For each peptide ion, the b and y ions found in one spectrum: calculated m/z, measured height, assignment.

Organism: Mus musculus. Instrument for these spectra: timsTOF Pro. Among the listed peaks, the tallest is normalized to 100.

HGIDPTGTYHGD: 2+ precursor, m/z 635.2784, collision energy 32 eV
308.172 36 b3
328.125 41 y3
423.199 31 b4
491.188 31 y4
592.236 34 y5
621.299 15 b6
649.258 47 y6
678.321 35 b7
750.305 29 y7
779.368 51 b8
847.358 100 y8
942.432 41 b9
962.385 21 y9
1075.469 29 y10
1079.490 21 b10

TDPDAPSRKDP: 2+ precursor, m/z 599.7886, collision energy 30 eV
359.193 80 y3
429.162 79 b4
500.199 73 b5
515.294 71 y4
602.326 22 y5
699.378 100 y6
770.416 55 y7
885.442 22 y8
982.495 87 y9
1083.506 61 b10
1097.522 43 y10

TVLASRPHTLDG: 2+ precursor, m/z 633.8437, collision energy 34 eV
314.207 33 b3
385.245 6 b4
405.198 52 y4
542.257 6 y5
628.378 30 b6
639.310 40 y6
795.411 24 y7
862.489 38 b8
882.443 25 y8
953.480 100 y9
963.537 25 b9
1066.564 56 y10

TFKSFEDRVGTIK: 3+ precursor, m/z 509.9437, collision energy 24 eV
337.221 18 y6^2+
377.218 18 b3
394.735 17 y7^2+
418.266 16 y4
459.256 14 y8^2+
464.250 6 b4
506.248 8 b8^2+
532.790 14 y9^2+
576.306 64 y10^2+
584.293 12 b10^2+
611.319 8 b5
634.817 21 b11^2+
640.354 100 y11^2+
673.436 10 y6
691.359 18 b12^2+
713.888 15 y12^2+
740.361 8 b6
788.462 11 y7
855.388 10 b7
917.505 6 y8
1011.489 7 b8
1064.573 11 y9

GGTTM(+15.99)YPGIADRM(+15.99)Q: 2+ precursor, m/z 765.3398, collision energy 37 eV
450.213 63 y3
464.181 80 b5
565.240 99 y4
627.244 100 b6
636.277 45 y5
724.297 60 b7
749.361 61 y6
781.319 28 b8
806.383 72 y7
894.403 79 b9
903.435 76 y8
965.440 69 b10
1066.499 75 y9
1080.467 71 b11

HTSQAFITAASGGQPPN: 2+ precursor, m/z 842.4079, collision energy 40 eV
327.166 100 y3
455.225 26 y4
525.242 16 b5
569.268 17 y6
656.300 23 y7
672.310 22 b6
727.337 26 y8
785.394 36 b7
798.374 31 y9
886.442 31 b8
899.422 23 y10
957.479 29 b9
1012.506 13 y11
1028.516 12 b10

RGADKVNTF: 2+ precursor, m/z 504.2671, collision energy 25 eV
381.177 42 y3
400.194 33 b4
480.245 26 y4
528.289 90 b5
608.340 35 y5
627.357 100 b6
741.400 18 b7
794.404 34 y7
842.448 9 b8

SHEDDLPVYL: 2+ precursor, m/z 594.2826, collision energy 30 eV
295.165 49 y2
354.141 20 b3
491.286 34 y4
584.195 32 b5
604.370 38 y5
697.279 100 b6
794.332 43 b7
893.400 53 b8
1056.463 11 b9

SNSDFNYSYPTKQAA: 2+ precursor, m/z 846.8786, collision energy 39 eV
404.141 17 b4
417.246 51 y4
551.210 43 b5
615.346 100 y6
665.253 46 b6
778.409 58 y7
828.316 40 b7
865.441 60 y8
915.348 16 b8
1028.505 26 y9
1078.411 16 b9

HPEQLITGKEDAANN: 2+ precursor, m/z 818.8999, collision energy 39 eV
364.162 87 b3
504.205 90 y5
605.304 85 b5
633.247 100 y6
718.388 71 b6
761.342 87 y7
818.364 90 y8
819.436 22 b7
919.412 29 y9
1004.552 60 b9
1032.496 96 y10